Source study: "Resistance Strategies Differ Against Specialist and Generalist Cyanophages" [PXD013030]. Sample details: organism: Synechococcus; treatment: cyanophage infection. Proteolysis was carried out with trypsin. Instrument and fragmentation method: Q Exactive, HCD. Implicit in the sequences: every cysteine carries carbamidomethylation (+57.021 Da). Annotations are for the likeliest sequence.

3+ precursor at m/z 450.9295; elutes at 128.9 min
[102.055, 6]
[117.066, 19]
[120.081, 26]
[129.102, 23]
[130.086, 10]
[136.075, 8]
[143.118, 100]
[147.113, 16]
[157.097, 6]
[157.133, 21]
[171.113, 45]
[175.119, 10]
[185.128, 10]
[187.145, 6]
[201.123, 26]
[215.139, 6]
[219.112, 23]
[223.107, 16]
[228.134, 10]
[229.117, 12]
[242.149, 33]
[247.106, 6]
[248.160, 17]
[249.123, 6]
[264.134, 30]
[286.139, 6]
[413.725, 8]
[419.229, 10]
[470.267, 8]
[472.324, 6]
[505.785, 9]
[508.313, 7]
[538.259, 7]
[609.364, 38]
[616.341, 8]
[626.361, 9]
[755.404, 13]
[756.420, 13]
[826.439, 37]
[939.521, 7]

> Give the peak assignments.
147.113 [y_1 +K], 626.361 [y_6], 755.404 [y_7 +E], 826.439 [y_8 +A], 413.725 [y_8++], 939.521 [y_9 +I], 470.267 [y_9++], 505.785 [y_10++ +A], 171.113 [b_2 +AV], 228.134 [b_3 +G], 129.102 [y_1-H2O], 130.086 [y_1-NH3], 201.123 [y_2-NH3], 143.118 [a_2], 157.097 [VG internal], 157.133 [LA-CO internal], 185.128 [LA internal], 242.149 [GLA internal], 102.055 [Imm-E]

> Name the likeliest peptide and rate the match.
AVGLAIAESHLAAK (99%)

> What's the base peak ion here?
That peak, m/z 143.118, is a_2: the first 2 residues (AV), charge 1+, minus CO.

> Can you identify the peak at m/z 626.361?
Ion y_6 is the peak at m/z 626.361: the last 6 residues (SHLAAK), charge 1+.